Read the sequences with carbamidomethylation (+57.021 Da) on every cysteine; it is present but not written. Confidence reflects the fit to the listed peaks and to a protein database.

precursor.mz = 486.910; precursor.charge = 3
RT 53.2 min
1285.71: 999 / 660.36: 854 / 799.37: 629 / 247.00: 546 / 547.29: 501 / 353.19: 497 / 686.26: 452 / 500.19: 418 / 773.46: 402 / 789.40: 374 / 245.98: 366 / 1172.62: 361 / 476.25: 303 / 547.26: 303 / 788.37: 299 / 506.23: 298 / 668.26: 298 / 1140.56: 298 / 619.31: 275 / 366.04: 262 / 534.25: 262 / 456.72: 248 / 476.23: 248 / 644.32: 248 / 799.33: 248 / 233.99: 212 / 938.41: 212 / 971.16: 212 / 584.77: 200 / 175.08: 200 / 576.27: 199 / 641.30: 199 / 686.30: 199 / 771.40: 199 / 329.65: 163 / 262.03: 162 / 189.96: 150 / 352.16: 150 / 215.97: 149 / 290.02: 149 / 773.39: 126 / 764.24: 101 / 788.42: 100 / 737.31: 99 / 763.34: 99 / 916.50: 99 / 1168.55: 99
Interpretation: HTCTWIIATNNK
Conf.: highly likely, 90%
Molecular formula: C63H99N19O19S; Theoretical neutral mass: 1457.7085 Da; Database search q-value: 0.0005; Organism: Fasciola hepatica; Measured neutral mass: 1457.708 Da; Stretches of unproven order: H1-T4, T9-K12
Fragment ions:
456.72 → b7(2+)
476.25 → y4
500.19 → b4
547.29 → y5
660.36 → y6
668.26 → b5-H2O
686.26 → b5
773.46 → y7

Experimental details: The sample was obtained from Fasciola hepatica. The study characterises the protein cargo of extracellular vesicles released in vitro by adult Fasciola hepatica and isolated by a gravity flow dialysis method, comparing it with vesicles from differential centrifugation, and tests their immunomodulatory effects on murine dendritic cells. The deposited data are a shotgun proteomics identification of the gravity-flow vesicles. The sample: material: extracellular vesicles from excretory-secretory products; time: adult stage, 5 h culture; extract: gravity flow dialysis isolation. Proteolytic enzyme: trypsin.